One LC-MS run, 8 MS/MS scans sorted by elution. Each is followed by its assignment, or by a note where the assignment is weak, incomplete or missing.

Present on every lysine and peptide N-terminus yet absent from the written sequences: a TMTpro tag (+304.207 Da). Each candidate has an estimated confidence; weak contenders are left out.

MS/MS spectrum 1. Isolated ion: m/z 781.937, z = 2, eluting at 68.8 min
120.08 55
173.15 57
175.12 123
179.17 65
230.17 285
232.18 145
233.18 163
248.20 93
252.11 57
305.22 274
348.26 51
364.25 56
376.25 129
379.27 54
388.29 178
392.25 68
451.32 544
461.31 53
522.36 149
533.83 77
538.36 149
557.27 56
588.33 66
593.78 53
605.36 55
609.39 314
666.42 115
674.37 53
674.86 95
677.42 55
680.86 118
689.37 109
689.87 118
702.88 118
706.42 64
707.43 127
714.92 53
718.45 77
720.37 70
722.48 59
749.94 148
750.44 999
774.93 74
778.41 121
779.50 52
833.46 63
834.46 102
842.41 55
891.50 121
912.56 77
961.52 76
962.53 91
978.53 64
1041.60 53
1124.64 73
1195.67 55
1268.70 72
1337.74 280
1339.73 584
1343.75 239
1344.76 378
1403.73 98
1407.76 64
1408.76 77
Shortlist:
1. SMM[Oxidation]NLQSK - 0.55
2. SM[Oxidation]MNLQSK - 0.35
The site of the modification is ambiguous.
Assignments (first sequence):
120.08 55 ?
173.15 57 ?
175.12 123 ?
179.17 65 ?
230.17 285 ?
232.18 145 ?
233.18 163 ?
248.20 93 ?
252.11 57 ?
305.22 274 cleaved tag
348.26 51 ?
364.25 56 a1
376.25 129 ?
379.27 54 ?
388.29 178 ?
392.25 68 b1
451.32 544 y1
461.31 53 ?
522.36 149 ?
533.83 77 ?
538.36 149 y2
557.27 56 ?
588.33 66 ?
593.78 53 ?
605.36 55 ?
609.39 314 ?
666.42 115 y3
674.37 53 ?
674.86 95 ?
677.42 55 ?
680.86 118 ?
689.37 109 ?
689.87 118 ?
702.88 118 ?
706.42 64 ?
707.43 127 ?
714.92 53 ?
718.45 77 ?
720.37 70 b4-CH4SO
722.48 59 ?
749.94 148 parent-CH4SO²⁺
750.44 999 ?
774.93 74 ?
778.41 121 ?
779.50 52 y4
833.46 63 b5-CH4SO
834.46 102 ?
842.41 55 ?
891.50 121 ?
912.56 77 ?
961.52 76 b6-CH4SO
962.53 91 b6-CH4SO iso1
978.53 64 ?
1041.60 53 ?
1124.64 73 ?
1195.67 55 ?
1268.70 72 ?
1337.74 280 ?
1339.73 584 ?
1343.75 239 ?
1344.76 378 ?
1403.73 98 ?
1407.76 64 ?
1408.76 77 ?

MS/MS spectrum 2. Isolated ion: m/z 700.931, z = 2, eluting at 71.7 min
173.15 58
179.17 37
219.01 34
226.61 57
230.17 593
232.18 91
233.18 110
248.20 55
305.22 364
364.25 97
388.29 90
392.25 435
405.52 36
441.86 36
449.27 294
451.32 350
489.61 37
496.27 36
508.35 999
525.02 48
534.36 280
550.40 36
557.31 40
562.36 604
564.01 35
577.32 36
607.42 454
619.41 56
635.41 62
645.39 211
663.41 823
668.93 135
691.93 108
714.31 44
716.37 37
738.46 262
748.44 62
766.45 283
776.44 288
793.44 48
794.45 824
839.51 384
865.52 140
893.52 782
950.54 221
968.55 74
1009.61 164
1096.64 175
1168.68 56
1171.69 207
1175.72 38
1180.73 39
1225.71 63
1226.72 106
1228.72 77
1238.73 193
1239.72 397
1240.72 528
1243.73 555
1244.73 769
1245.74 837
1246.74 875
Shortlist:
1. SGLTMVGK - 0.99
Matched intensity: 55% | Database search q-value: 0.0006 | Residues whose order the peaks leave open: none
Assignments:
173.15 58 ?
179.17 37 ?
219.01 34 ?
226.61 57 ?
230.17 593 ?
232.18 91 ?
233.18 110 ?
248.20 55 ?
305.22 364 cleaved tag
364.25 97 a1
388.29 90 ?
392.25 435 b1
405.52 36 ?
441.86 36 ?
449.27 294 b2
451.32 350 y1
489.61 37 ?
496.27 36 ?
508.35 999 y2
525.02 48 ?
534.36 280 a3
550.40 36 ?
557.31 40 ?
562.36 604 b3
564.01 35 ?
577.32 36 ?
607.42 454 y3
619.41 56 ?
635.41 62 a4
645.39 211 b4-H2O
663.41 823 b4
668.93 135 ?
691.93 108 parent-H2O²⁺
714.31 44 ?
716.37 37 ?
738.46 262 y4
748.44 62 ?
766.45 283 a5
776.44 288 b5-H2O
793.44 48 ?
794.45 824 b5
839.51 384 y5
865.52 140 a6
893.52 782 b6
950.54 221 b7
968.55 74 ?
1009.61 164 y7
1096.64 175 ?
1168.68 56 ?
1171.69 207 ?
1175.72 38 ?
1180.73 39 ?
1225.71 63 ?
1226.72 106 ?
1228.72 77 ?
1238.73 193 ?
1239.72 397 ?
1240.72 528 ?
1243.73 555 ?
1244.73 769 ?
1245.74 837 ?
1246.74 875 ?

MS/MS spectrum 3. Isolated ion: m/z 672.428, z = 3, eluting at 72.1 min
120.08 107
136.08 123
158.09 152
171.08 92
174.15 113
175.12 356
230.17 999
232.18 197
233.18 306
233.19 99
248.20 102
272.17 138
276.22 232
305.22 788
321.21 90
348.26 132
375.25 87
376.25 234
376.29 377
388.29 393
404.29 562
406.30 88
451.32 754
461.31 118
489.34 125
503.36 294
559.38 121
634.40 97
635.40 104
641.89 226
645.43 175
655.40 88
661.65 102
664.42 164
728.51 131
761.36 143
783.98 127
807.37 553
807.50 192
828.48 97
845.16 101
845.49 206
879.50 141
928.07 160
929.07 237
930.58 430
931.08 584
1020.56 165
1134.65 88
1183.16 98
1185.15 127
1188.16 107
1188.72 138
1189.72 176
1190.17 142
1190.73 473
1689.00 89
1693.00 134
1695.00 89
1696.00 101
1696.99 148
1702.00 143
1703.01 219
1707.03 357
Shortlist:
1. VVMEQQLKK - 0.90
Matched intensity: 20% | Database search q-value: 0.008 | Residues whose order the peaks leave open: E4-K8
Assignments:
120.08 107 ?
136.08 123 ?
158.09 152 ?
171.08 92 ?
174.15 113 ?
175.12 356 ?
230.17 999 ?
232.18 197 ?
233.18 306 ?
233.19 99 ?
248.20 102 ?
272.17 138 ?
276.22 232 ?
305.22 788 cleaved tag
321.21 90 ?
348.26 132 ?
375.25 87 ?
376.25 234 ?
376.29 377 a1
388.29 393 ?
404.29 562 b1
406.30 88 ?
451.32 754 y1
461.31 118 ?
489.34 125 ?
503.36 294 b2
559.38 121 ?
634.40 97 b3
635.40 104 ?
641.89 226 ?
645.43 175 ?
655.40 88 ?
661.65 102 ?
664.42 164 ?
728.51 131 ?
761.36 143 ?
783.98 127 ?
807.37 553 ?
807.50 192 ?
828.48 97 ?
845.16 101 ?
845.49 206 ?
879.50 141 ?
928.07 160 ?
929.07 237 ?
930.58 430 ?
931.08 584 ?
1020.56 165 ?
1134.65 88 ?
1183.16 98 ?
1185.15 127 ?
1188.16 107 ?
1188.72 138 ?
1189.72 176 ?
1190.17 142 ?
1190.73 473 ?
1689.00 89 ?
1693.00 134 ?
1695.00 89 ?
1696.00 101 ?
1696.99 148 ?
1702.00 143 ?
1703.01 219 ?
1707.03 357 ?

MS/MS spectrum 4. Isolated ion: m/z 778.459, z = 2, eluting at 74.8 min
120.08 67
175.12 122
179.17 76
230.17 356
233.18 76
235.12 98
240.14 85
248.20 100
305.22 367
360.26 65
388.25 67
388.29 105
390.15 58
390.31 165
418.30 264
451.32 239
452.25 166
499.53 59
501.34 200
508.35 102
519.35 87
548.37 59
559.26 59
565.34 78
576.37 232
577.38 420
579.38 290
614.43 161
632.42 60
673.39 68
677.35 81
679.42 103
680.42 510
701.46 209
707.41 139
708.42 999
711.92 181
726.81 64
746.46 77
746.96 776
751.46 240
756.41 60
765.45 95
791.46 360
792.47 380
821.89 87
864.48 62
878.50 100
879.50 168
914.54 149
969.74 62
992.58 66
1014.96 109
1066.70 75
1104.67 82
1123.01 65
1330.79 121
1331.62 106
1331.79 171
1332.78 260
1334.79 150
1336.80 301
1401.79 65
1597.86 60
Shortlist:
1. M[Oxidation]LLSPDQK - 0.90
Matched intensity: 22% | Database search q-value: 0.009 | Residues whose order the peaks leave open: P5-D6
Assignments:
120.08 67 ?
175.12 122 ?
179.17 76 ?
230.17 356 ?
233.18 76 ?
235.12 98 ?
240.14 85 ?
248.20 100 ?
305.22 367 cleaved tag
360.26 65 ?
388.25 67 ?
388.29 105 ?
390.15 58 ?
390.31 165 ?
418.30 264 ?
451.32 239 y1
452.25 166 b1
499.53 59 ?
501.34 200 b2-CH4SO
508.35 102 ?
519.35 87 ?
548.37 59 ?
559.26 59 ?
565.34 78 b2
576.37 232 ?
577.38 420 ?
579.38 290 y2
614.43 161 b3-CH4SO
632.42 60 ?
673.39 68 ?
677.35 81 ?
679.42 103 ?
680.42 510 ?
701.46 209 b4-CH4SO
707.41 139 ?
708.42 999 ?
711.92 181 ?
726.81 64 ?
746.46 77 parent-CH4SO²⁺
746.96 776 ?
751.46 240 ?
756.41 60 ?
765.45 95 b4
791.46 360 y4
792.47 380 ?
821.89 87 ?
864.48 62 ?
878.50 100 y5
879.50 168 ?
914.54 149 ?
969.74 62 ?
992.58 66 ?
1014.96 109 ?
1066.70 75 ?
1104.67 82 y7
1123.01 65 ?
1330.79 121 ?
1331.62 106 ?
1331.79 171 ?
1332.78 260 ?
1334.79 150 ?
1336.80 301 ?
1401.79 65 ?
1597.86 60 ?

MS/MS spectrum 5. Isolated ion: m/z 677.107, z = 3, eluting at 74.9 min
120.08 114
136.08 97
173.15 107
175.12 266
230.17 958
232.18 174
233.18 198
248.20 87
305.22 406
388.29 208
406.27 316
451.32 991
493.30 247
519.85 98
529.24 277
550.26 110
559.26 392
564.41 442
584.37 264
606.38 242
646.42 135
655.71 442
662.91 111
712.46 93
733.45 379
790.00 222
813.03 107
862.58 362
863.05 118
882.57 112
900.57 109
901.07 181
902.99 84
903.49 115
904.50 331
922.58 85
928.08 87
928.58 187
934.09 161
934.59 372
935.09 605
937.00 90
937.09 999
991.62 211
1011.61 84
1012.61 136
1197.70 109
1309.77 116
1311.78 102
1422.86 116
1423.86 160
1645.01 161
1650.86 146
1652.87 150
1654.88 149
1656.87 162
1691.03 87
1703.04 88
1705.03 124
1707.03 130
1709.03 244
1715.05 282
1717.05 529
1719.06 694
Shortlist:
1. TSIKEGQLLK - 0.99
Matched intensity: 28% | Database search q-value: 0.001 | Residues whose order the peaks leave open: G6-L8
Assignments:
120.08 114 ?
136.08 97 ?
173.15 107 ?
175.12 266 ?
230.17 958 ?
232.18 174 ?
233.18 198 ?
248.20 87 ?
305.22 406 cleaved tag
388.29 208 ?
406.27 316 b1
451.32 991 y1
493.30 247 b2
519.85 98 b4²⁺
529.24 277 ?
550.26 110 ?
559.26 392 ?
564.41 442 y2
584.37 264 b5²⁺
606.38 242 b3
646.42 135 ?
655.71 442 ?
662.91 111 ?
712.46 93 y7²⁺
733.45 379 b8²⁺
790.00 222 b9²⁺
813.03 107 ?
862.58 362 y5
863.05 118 ?
882.57 112 ?
900.57 109 ?
901.07 181 ?
902.99 84 ?
903.49 115 ?
904.50 331 ?
922.58 85 ?
928.08 87 ?
928.58 187 ?
934.09 161 ?
934.59 372 ?
935.09 605 ?
937.00 90 ?
937.09 999 ?
991.62 211 y6
1011.61 84 ?
1012.61 136 ?
1197.70 109 ?
1309.77 116 ?
1311.78 102 ?
1422.86 116 ?
1423.86 160 ?
1645.01 161 ?
1650.86 146 ?
1652.87 150 ?
1654.88 149 ?
1656.87 162 ?
1691.03 87 ?
1703.04 88 ?
1705.03 124 ?
1707.03 130 ?
1709.03 244 ?
1715.05 282 ?
1717.05 529 ?
1719.06 694 ?

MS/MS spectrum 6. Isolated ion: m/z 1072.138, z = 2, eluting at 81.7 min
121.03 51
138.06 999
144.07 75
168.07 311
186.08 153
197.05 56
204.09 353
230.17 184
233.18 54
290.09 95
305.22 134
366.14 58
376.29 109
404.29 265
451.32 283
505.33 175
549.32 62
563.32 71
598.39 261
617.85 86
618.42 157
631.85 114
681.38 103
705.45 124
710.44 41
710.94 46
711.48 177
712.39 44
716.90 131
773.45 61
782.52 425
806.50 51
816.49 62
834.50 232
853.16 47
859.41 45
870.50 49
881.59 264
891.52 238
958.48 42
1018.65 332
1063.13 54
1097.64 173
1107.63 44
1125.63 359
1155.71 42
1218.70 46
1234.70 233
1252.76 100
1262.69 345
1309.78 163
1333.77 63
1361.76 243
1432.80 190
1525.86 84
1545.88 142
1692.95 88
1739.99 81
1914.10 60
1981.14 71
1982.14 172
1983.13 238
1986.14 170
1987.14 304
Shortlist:
1. VTLSEGPHHVALFK - 0.99
Matched intensity: 62% | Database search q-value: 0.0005 | Residues whose order the peaks leave open: none
Assignments:
121.03 51 ?
138.06 999 ?
144.07 75 ?
168.07 311 ?
186.08 153 ?
197.05 56 ?
204.09 353 ?
230.17 184 ?
233.18 54 ?
290.09 95 ?
305.22 134 cleaved tag
366.14 58 ?
376.29 109 a1
404.29 265 b1
451.32 283 y1
505.33 175 b2
549.32 62 ?
563.32 71 b8²⁺
598.39 261 y2
617.85 86 ?
618.42 157 b3
631.85 114 b9²⁺
681.38 103 b10²⁺
705.45 124 b4
710.44 41 ?
710.94 46 ?
711.48 177 y3
712.39 44 ?
716.90 131 b11²⁺
773.45 61 b12²⁺
782.52 425 y4
806.50 51 a5
816.49 62 b5-H2O
834.50 232 b5
853.16 47 ?
859.41 45 ?
870.50 49 y13²⁺
881.59 264 y5
891.52 238 b6
958.48 42 ?
1018.65 332 y6
1063.13 54 parent-H2O²⁺
1097.64 173 a8
1107.63 44 b8-H2O
1125.63 359 b8
1155.71 42 y7
1218.70 46 ?
1234.70 233 a9
1252.76 100 y8
1262.69 345 b9
1309.78 163 y9
1333.77 63 a10
1361.76 243 b10
1432.80 190 b11
1525.86 84 y11
1545.88 142 b12
1692.95 88 b13
1739.99 81 y13
1914.10 60 ?
1981.14 71 ?
1982.14 172 ?
1983.13 238 ?
1986.14 170 ?
1987.14 304 ?

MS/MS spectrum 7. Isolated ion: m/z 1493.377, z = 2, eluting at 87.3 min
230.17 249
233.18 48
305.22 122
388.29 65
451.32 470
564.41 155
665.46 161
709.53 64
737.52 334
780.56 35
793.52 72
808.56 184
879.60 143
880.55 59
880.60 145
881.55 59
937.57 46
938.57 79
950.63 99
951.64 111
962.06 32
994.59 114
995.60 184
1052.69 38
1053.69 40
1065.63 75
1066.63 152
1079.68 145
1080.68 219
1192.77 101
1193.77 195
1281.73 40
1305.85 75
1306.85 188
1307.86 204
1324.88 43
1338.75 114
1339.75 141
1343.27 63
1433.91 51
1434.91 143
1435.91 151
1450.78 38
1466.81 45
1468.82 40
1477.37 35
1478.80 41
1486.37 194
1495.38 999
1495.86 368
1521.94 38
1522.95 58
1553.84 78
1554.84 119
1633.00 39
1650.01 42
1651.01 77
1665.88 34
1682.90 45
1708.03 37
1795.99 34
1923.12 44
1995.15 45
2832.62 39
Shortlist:
1. KAAAELLQSQGSQAGGSQTLK - 0.99
Matched intensity: 37% | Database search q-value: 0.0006 | Residues whose order the peaks leave open: S9-Q13
Assignments:
230.17 249 ?
233.18 48 ?
305.22 122 cleaved tag
388.29 65 ?
451.32 470 y1
564.41 155 y2
665.46 161 y3
709.53 64 a1
737.52 334 b1
780.56 35 a2
793.52 72 y4
808.56 184 b2
879.60 143 b3
880.55 59 y5
880.60 145 b3 iso1
881.55 59 y5 iso1
937.57 46 y6
938.57 79 ?
950.63 99 b4
951.64 111 b4 iso1
962.06 32 ?
994.59 114 y7
995.60 184 ?
1052.69 38 ?
1053.69 40 ?
1065.63 75 y8
1066.63 152 ?
1079.68 145 b5
1080.68 219 ?
1192.77 101 b6
1193.77 195 ?
1281.73 40 ?
1305.85 75 b7
1306.85 188 ?
1307.86 204 ?
1324.88 43 ?
1338.75 114 ?
1339.75 141 ?
1343.27 63 ?
1433.91 51 b8
1434.91 143 ?
1435.91 151 ?
1450.78 38 ?
1466.81 45 ?
1468.82 40 ?
1477.37 35 ?
1478.80 41 ?
1486.37 194 ?
1495.38 999 ?
1495.86 368 ?
1521.94 38 ?
1522.95 58 ?
1553.84 78 ?
1554.84 119 ?
1633.00 39 ?
1650.01 42 ?
1651.01 77 ?
1665.88 34 ?
1682.90 45 ?
1708.03 37 ?
1795.99 34 ?
1923.12 44 ?
1995.15 45 ?
2832.62 39 ?

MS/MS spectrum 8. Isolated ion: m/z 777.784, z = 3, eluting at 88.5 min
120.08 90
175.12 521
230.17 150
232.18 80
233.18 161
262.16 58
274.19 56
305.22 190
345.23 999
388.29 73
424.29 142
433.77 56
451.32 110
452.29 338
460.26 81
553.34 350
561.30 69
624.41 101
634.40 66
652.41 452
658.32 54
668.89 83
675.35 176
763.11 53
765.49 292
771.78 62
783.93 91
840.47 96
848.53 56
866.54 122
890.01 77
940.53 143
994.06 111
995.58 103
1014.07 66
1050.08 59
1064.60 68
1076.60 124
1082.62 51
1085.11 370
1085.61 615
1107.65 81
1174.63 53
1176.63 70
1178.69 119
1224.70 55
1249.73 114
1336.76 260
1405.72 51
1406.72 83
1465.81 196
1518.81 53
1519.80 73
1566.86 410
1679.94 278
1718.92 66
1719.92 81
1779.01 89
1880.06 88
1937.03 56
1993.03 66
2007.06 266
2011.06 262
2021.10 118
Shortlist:
1. FTVLTESAAKNTDAVR - 0.99
Matched intensity: 67% | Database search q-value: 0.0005 | Residues whose order the peaks leave open: none
Assignments:
120.08 90 imm F
175.12 521 y1
230.17 150 ?
232.18 80 ?
233.18 161 ?
262.16 58 ?
274.19 56 y2
305.22 190 cleaved tag
345.23 999 y3
388.29 73 ?
424.29 142 a1
433.77 56 ?
451.32 110 ?
452.29 338 b1
460.26 81 y4
553.34 350 b2
561.30 69 y5
624.41 101 a3
634.40 66 b3-H2O
652.41 452 b3
658.32 54 y6-NH3
668.89 83 y10²⁺
675.35 176 y6
763.11 53 ?
765.49 292 b4
771.78 62 parent-H2O³⁺
783.93 91 y12²⁺
840.47 96 y13²⁺
848.53 56 b5-H2O
866.54 122 b5
890.01 77 y14²⁺
940.53 143 y15²⁺
994.06 111 b13²⁺
995.58 103 b6
1014.07 66 ?
1050.08 59 ?
1064.60 68 b7-H2O
1076.60 124 ?
1082.62 51 b7
1085.11 370 ?
1085.61 615 ?
1107.65 81 y7
1174.63 53 ?
1176.63 70 ?
1178.69 119 y8
1224.70 55 b9
1249.73 114 y9
1336.76 260 y10
1405.72 51 ?
1406.72 83 ?
1465.81 196 y11
1518.81 53 ?
1519.80 73 ?
1566.86 410 y12
1679.94 278 y13
1718.92 66 ?
1719.92 81 ?
1779.01 89 y14
1880.06 88 y15
1937.03 56 ?
1993.03 66 ?
2007.06 266 ?
2011.06 262 ?
2021.10 118 ?

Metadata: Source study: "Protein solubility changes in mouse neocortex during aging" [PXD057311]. Taxon: Mus musculus. The study examines how protein solubility changes in mouse neocortex during aging, profiling the insoluble proteome (insolubilome) as a readout of proteostasis. Neocortex tissue fractions from mice of different ages were labelled with 18-plex TMT, pooled and fractionated, so every run contains all conditions. Conditions of this sample: run type: fraction series; material: neocortex; fraction: basic pH fraction 20. Proteins were digested with trypsin. Peptides were fragmented with HCD and the spectra were recorded on Orbitrap Exploris 480.